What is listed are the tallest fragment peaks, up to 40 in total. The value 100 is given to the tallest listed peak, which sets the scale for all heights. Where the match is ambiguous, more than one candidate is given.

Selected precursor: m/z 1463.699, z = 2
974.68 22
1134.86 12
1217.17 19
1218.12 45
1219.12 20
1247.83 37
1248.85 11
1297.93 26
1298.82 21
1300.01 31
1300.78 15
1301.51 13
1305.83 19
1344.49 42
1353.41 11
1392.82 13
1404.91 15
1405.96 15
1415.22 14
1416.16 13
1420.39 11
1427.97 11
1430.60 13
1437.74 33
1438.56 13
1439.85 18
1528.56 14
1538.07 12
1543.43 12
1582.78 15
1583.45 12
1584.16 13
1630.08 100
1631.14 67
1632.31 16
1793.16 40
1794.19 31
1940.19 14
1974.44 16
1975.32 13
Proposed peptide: AMALMGAEVLFYPTAIGSEPQDSGLDSR (tentative)
Measured neutral mass: 2925.383 Da
Identified fragments: y16 1630.08 | y16 iso1 1631.14 | y17 1793.16 | y12 1247.83 | y17 iso1 1794.19 | b12 1297.93 | y9 974.68 | b12 iso1 1298.82 | y18 1940.19 | b11 1134.86 | y12 iso1 1248.85

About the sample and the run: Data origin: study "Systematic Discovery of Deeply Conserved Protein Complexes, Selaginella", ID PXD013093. Material from Selaginella moellendorffii was analysed. Sample conditions: run type: fraction series; material: green tissue; extract: native protein extract, size exclusion chromatography; fraction: SEC fraction 26. Proteins were proteolysed with trypsin. Recorded on Orbitrap Fusion Lumos. Fragments were measured at unit resolution, so match them within 0.5 m/z.